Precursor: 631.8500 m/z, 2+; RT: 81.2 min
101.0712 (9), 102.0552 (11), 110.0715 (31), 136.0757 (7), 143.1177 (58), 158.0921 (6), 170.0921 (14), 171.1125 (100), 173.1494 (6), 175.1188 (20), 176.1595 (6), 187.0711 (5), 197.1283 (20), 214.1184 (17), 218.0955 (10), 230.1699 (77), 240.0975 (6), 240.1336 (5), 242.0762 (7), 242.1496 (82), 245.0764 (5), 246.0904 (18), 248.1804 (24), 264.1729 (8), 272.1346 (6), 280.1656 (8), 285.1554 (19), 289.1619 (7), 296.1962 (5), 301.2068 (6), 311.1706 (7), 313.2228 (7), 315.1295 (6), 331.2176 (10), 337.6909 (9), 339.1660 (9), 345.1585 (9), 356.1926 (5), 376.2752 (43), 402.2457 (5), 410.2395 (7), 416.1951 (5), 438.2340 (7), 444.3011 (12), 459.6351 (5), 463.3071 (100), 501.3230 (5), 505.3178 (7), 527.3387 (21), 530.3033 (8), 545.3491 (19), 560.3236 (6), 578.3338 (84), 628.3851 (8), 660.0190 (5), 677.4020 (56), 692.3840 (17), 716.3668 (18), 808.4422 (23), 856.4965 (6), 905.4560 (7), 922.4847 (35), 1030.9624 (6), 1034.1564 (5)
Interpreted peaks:
b2: 171.11
y2: 463.31
y3: 578.33
b3: 242.15
intact tag: 230.17
a2: 143.12
y4: 677.40
y1: 376.28
y6: 922.48
y5: 808.44
internal-AVN: 285.16
internal-NM: 246.09
internal-VN: 214.12
internal-NM-CO: 218.10
internal-VNM: 345.16
y6-NH3: 905.46
b5-NH3: 438.23
y3-H2O: 560.32
internal-AVNM: 416.20
Rank 1: GLAVNMVDSK[TMT6plex] 0.99
Calculated monoisotopic mass: 1261.6903 Da
Matched intensity: 64%
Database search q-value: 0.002
Neutral mass: 1261.685 Da

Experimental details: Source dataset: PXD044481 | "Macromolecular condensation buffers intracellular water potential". Sample organism: Mus musculus. Peptides were generated by digestion with trypsin. The spectra come from Q Exactive, and fragmentation was by HCD.